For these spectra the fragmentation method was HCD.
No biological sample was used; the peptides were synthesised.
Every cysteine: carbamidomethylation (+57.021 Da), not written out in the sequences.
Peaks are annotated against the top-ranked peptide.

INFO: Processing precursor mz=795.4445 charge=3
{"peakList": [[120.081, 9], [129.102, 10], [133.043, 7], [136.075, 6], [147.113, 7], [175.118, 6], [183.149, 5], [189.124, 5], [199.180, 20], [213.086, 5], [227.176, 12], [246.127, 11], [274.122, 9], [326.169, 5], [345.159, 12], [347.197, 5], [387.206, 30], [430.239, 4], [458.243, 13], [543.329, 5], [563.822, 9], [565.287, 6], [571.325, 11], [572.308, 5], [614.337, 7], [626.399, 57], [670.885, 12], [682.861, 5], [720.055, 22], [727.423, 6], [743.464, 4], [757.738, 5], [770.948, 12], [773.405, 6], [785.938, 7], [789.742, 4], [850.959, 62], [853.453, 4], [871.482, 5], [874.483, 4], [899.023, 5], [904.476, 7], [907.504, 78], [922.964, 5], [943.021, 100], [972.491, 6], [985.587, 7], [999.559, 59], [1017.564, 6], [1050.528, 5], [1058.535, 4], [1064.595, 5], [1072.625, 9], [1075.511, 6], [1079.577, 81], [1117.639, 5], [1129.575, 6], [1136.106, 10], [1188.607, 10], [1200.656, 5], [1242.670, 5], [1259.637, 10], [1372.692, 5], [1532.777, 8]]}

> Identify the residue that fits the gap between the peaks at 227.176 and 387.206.
The observed gap, 160.030, agrees with the residue mass of cysteine (C) with carbamidomethylation, 160.031.

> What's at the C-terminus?
R = arginine.

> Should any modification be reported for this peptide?
No, none.

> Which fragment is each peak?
{"175.118": "y1", "626.399": "y6", "563.822": "y11^2", "614.337": "y12^2", "670.885": "y13^2", "727.423": "y14^2", "770.948": "y15^2", "850.959": "y16^2", "907.504": "y17^2", "943.021": "y18^2", "999.559": "y19^2", "1079.577": "y20^2", "720.055": "y20^3", "1136.106": "y21^2", "227.176": "b2", "387.206": "b3", "571.325": "b5", "199.180": "a2", "543.329": "a5", "213.086": "int(DP)", "246.127": "int(LC-CO)", "274.122": "int(LC)", "345.159": "int(CLA)", "458.243": "int(LCLA)", "133.043": "immonium C(cam)"}

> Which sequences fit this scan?
ILCLALCSLLTGTRADPGALLR [99%]